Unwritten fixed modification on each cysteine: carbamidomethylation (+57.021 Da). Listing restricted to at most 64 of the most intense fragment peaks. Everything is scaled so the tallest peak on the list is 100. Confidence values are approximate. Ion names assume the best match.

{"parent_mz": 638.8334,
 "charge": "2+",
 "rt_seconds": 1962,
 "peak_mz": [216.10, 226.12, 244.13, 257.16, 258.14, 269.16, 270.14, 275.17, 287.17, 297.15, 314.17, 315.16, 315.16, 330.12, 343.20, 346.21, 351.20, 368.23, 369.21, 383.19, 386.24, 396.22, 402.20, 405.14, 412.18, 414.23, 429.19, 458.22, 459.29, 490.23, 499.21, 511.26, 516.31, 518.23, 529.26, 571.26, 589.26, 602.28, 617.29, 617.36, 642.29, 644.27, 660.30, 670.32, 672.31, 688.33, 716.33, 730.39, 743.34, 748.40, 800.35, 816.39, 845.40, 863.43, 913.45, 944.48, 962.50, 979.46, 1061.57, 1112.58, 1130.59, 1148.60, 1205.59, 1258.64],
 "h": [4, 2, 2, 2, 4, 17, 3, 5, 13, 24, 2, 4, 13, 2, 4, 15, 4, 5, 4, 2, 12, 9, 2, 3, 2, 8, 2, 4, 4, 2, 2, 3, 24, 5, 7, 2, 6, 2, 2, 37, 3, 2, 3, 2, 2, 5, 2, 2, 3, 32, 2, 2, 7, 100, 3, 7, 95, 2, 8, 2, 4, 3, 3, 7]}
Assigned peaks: 863.43 y(8), 962.50 y(9), 617.36 y(6), 748.40 y(7), 297.15 b(4)-H2O, 516.31 y(5), 346.21 y(3), 287.17 a(4), 315.16 b(4), 386.24 a(5), 396.22 b(5)-H2O, 1061.57 y(10), 414.23 b(5), 529.26 b(6), 944.48 y(9)-H2O, 275.17 y(2), 459.29 y(4), 1130.59 y(11)-H2O, 343.20 internal GSVV, 216.10 b(3), 258.14 y(2)-NH3, 1148.60 y(11), 743.34 b(8)-H2O, 642.29 b(7)-H2O, 660.30 b(7), 405.14 internal DMTG, 913.45 b(10)-H2O, 511.26 b(6)-H2O, 226.12 internal GSV-H2O, 730.39 y(7)-H2O, 244.13 internal GSV, 257.16 y(2)-H2O, 314.17 internal VVD, 800.35 b(9)-H2O
Possible peptides:
1. AGSVVDMTGLAQK [0.99]
Modifications: none; Molecular formula: C53H93N15O19S; Share of listed intensity explained: 81%; Backbone bonds with an ion: 10 of 12; Protein: 2-oxoacid ferredoxin oxidoreductase Vor (vor, A0A0H3CCR2); Position in protein: 749-761; Organism: Caulobacter vibrioides; Residues the ladder does not order: A1-G2, Q12-K13

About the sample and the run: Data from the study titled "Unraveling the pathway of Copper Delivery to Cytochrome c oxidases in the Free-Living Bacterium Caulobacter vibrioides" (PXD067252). Sample species: Caulobacter vibrioides NA1000. Conditions of this sample: strain: NA1000; material: whole cells. Digested with trypsin. Mass spectrometer: timsTOF Pro.